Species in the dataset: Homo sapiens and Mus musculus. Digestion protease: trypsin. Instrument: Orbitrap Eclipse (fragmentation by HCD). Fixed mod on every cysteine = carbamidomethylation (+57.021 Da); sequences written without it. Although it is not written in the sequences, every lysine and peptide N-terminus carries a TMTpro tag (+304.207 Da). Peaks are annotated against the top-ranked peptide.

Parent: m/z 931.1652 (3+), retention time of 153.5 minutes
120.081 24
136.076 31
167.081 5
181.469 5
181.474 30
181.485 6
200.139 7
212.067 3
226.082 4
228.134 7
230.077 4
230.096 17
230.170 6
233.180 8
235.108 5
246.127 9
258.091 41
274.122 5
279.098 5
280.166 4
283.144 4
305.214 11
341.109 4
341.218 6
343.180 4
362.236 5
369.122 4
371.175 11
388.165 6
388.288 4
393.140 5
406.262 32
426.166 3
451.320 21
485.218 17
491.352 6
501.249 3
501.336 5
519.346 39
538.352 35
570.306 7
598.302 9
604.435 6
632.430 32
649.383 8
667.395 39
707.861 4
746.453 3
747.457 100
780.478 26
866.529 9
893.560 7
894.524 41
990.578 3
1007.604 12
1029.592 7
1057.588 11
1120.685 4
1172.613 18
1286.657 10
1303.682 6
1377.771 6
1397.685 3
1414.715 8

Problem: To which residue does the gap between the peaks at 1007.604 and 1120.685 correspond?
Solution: The spacing of 113.081 matches leucine or isoleucine (L/I), whose residue mass is 113.084.

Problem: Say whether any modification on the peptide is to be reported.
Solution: No, nothing to report.

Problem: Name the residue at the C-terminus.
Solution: K = lysine.

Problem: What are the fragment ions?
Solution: [(747.457, "b4"), (258.091, "internal PC"), (894.524, "b5"), (667.395, "y3"), (519.346, "b2"), (538.352, "y2"), (406.262, "b1"), (632.430, "b3"), (136.076, "imm Y"), (780.478, "y4"), (120.081, "imm F"), (451.320, "y1"), (1172.613, "b7"), (485.218, "internal PCIN"), (230.096, "internal PC-CO"), (1007.604, "y6"), (1057.588, "b6"), (305.214, "tag ion"), (371.175, "internal PCI"), (1286.657, "b8"), (866.529, "a5"), (598.302, "internal PCINL"), (246.127, "internal CI-CO"), (1414.715, "b9"), (649.383, "y3-H2O"), (228.134, "internal IN"), (1029.592, "a6"), (200.139, "internal IN-CO"), (893.560, "y5"), (388.165, "internal CIN"), (604.435, "a3"), (1377.771, "y9"), (491.352, "a2"), (341.218, "internal INL"), (501.336, "b2-H2O"), (274.122, "internal CI"), (393.140, "internal YDN"), (279.098, "internal YD"), (230.077, "internal DN"), (1120.685, "y7"), (501.249, "internal CINL"), (990.578, "y6-NH3"), (1397.685, "b9-NH3"), (426.166, "internal DFY")]

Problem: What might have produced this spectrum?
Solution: TLIDFYDNQPCINLIESK
Confidence in the match: 99%